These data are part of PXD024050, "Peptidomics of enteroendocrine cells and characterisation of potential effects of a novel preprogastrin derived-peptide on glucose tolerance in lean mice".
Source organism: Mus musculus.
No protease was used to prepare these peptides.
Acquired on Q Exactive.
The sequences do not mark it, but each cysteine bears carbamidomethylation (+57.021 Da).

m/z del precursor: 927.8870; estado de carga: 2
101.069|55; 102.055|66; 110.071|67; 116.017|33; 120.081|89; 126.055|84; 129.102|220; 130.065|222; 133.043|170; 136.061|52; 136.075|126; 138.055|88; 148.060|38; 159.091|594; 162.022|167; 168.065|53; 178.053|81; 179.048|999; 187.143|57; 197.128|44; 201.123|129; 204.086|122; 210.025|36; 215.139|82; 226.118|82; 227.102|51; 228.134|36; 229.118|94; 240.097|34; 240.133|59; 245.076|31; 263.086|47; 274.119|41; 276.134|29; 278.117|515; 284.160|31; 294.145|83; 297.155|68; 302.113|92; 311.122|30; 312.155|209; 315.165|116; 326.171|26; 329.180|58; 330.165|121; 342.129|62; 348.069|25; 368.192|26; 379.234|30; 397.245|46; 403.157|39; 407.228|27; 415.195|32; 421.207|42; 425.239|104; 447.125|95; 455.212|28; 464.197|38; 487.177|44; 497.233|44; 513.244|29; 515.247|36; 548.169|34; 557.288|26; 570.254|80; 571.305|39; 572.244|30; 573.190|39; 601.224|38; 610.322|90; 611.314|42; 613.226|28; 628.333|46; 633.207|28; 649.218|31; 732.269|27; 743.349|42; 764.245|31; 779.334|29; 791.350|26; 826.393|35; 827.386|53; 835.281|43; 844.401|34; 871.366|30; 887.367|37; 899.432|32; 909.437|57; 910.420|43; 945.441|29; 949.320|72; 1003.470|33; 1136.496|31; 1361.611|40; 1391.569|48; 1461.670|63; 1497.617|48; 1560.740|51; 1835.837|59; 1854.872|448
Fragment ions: 179.048 -> y1 +C, 278.117 -> y2 +V, 464.197 -> y3 +W, 229.118 -> b2 +EV, 330.165 -> b3 +T, 557.288 -> b5 +IN, 628.333 -> b6 +A, 743.349 -> b7 +D, 844.401 -> b8 +T, 945.441 -> b9 +T, 1391.569 -> b13, 732.269 -> y6-H2O, 312.155 -> b3-H2O, 425.239 -> b4-H2O, 610.322 -> b6-H2O, 826.393 -> b8-H2O, 827.386 -> b8-NH3, 102.055 -> a1, 201.123 -> a2, 187.143 -> internal-TI-CO, 197.128 -> internal-TI-H2O, 215.139 -> internal-TI, 228.134 -> internal-IN, 274.119 -> internal-DW-CO, 302.113 -> internal-DW, 329.180 -> internal-TIN, 447.125 -> internal-CGND, 133.043 -> immonium C(cam), 159.091 -> immonium W
First choice: EVTINADTTCGNDWVC
Match probability: 99%
Close rivals: none close
Formula: C75H115N21O30S2
Precursor mass error: +1.8 ppm
Neutral mass: 1853.759 Da